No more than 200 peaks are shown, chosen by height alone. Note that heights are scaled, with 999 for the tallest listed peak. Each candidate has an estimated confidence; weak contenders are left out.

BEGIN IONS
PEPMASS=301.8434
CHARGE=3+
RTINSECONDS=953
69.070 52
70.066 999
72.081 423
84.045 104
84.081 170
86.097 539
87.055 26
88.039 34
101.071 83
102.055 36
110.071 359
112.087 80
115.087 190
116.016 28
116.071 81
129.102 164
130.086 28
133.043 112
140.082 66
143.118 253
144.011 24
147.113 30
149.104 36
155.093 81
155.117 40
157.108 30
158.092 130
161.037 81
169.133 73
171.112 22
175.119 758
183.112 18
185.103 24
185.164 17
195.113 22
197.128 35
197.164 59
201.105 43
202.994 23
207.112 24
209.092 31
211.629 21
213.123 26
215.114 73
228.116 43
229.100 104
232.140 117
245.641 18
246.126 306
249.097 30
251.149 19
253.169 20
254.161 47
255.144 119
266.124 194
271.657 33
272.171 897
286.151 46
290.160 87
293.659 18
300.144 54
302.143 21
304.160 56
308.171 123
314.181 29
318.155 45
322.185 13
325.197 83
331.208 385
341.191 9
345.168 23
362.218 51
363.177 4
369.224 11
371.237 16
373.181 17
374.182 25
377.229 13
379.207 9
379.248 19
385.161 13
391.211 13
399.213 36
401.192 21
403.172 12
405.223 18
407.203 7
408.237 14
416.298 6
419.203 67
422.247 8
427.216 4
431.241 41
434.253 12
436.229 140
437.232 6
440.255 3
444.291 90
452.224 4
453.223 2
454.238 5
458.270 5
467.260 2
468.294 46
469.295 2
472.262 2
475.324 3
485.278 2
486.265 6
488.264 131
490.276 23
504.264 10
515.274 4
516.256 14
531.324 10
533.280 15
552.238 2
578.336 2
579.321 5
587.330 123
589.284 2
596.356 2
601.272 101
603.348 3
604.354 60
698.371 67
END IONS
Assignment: GIHQPVPR
Estimated probability: 99%
PTMs: none | Elemental formula: C40H66N14O10 | Calculated monoisotopic mass: 902.5086 Da | Matched intensity: 58% | Protein match: Proteasome subunit alpha type-3 (G4VHX9) | Protein positions: 222-229 | Species: Schistosoma mansoni
Explained peaks: 175.119 [y1+] | 272.171 [y2+] | 371.237 [y3+] | 468.294 [y4+] | 596.356 [y5+] | 171.112 [b2+] | 308.171 [b3+] | 436.229 [b4+] | 533.280 [b5+] | 157.108 [y1-H2O+] | 158.092 [y1-NH3+] | 254.161 [y2-H2O+] | 255.144 [y2-NH3+] | 579.321 [y5-NH3+] | 290.160 [b3-H2O+] | 419.203 [b4-NH3+] | 515.274 [b5-H2O+] | 516.256 [b5-NH3+] | 143.118 [a2+] | 408.237 [a4+] | 169.133 [internal PV-CO] | 197.128 [internal PV] | 251.149 [internal IH] | 266.124 [internal HQ] | 363.177 [internal HQP] | 379.207 [internal IHQ] | 70.066 [immonium P] | 72.081 [immonium V] | 84.045 [immonium Q-NH3] | 86.097 [immonium L/I] | 101.071 [immonium Q] | 110.071 [immonium H] | 112.087 [immonium R-NH3] | 437.232 [b4+ isotope] | 469.295 [y4+ isotope]

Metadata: Sampled organism(s): Schistosoma mansoni. The sample: material: male head; time: adult, 45 days after mouse infection; sex: male. The proteins underwent trypsin digestion.